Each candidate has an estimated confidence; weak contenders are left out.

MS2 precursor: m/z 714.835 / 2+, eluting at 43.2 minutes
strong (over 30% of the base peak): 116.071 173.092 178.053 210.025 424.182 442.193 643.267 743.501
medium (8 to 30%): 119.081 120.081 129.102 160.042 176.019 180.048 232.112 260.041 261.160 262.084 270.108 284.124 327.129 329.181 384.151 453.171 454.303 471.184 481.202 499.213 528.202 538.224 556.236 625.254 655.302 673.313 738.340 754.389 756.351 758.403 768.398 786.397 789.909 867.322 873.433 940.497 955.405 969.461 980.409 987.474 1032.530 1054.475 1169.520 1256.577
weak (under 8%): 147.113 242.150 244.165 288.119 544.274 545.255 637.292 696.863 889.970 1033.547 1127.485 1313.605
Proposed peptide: AGLSSQELSGGPGDGP
Match probability: 99%
PTMs: none
Explained intensity: 51%
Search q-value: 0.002
Protein match: Transcription intermediary factor 1-beta (TRIM28, Q13263)
Protein positions: 820-835
Species: Homo sapiens
Neutral mass: 1427.655 Da
Peptide ends: one end was not made by the enzyme
Explained peaks: 116.071 (y1), 173.092 (y2), 242.150 (b3), 270.108 (y3-H2O), 288.119 (y3), 327.129 (y4-H2O), 329.181 (b4), 424.182 (y5-H2O), 442.193 (y5), 481.202 (y6-H2O), 499.213 (y6), 538.224 (y7-H2O), 544.274 (b6), 556.236 (y7), 625.254 (y8-H2O), 643.267 (y8), 655.302 (b7-H2O), 673.313 (b7), 738.340 (y9-H2O), 756.351 (y9), 758.403 (a8), 786.397 (b8), 873.433 (b9), 969.461 (b11-H2O), 987.474 (b11), 1256.577 (b14), 1313.605 (b15)

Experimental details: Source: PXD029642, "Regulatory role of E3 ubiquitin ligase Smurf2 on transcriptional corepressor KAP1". Species: Homo sapiens. Sample details: strain: HEK293T; material: cells; genotype: FLAG-KAP1 overexpression. Proteins were digested with trypsin. Spectra from Q Exactive, fragmentation method HCD.